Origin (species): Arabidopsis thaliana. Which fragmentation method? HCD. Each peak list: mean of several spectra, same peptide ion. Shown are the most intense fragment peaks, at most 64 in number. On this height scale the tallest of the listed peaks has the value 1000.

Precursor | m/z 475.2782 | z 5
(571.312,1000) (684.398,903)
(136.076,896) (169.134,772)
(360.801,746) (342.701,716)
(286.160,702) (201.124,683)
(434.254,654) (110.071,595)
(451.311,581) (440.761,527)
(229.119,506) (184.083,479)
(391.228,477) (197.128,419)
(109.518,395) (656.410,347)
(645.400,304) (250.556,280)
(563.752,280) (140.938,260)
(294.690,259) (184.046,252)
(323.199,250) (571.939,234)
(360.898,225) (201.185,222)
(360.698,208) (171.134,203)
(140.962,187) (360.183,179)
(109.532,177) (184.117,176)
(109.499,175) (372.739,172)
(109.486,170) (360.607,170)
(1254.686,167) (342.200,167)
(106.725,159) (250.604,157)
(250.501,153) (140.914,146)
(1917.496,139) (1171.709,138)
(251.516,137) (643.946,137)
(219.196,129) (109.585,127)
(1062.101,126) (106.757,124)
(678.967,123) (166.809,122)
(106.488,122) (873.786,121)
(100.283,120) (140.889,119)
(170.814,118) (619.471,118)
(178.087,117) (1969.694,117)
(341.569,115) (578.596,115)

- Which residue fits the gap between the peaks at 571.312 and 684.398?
  For a gap of 113.086, the match is leucine or isoleucine (L/I), with residue mass 113.084.

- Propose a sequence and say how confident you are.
  (itraq8)-EHLPVYIIDLMVGHK(itraq8) (firm)

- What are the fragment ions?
  immonium H: 110.07
immonium Y: 136.08
int PV-CO: 169.13
int PV: 197.13
int ID-CO: 201.12
int ID: 229.12
b2++: 286.16
y2++: 294.69
y3++: 323.20
int IID: 342.20
b3++: 342.70
y4++: 372.74
b4++: 391.23
b1+: 434.25
b5++: 440.76
y1+: 451.31
b2+: 571.31
y3+: 645.40
a3+: 656.41
b3+: 684.40

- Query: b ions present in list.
  b1, b2, b3, b4 and b5.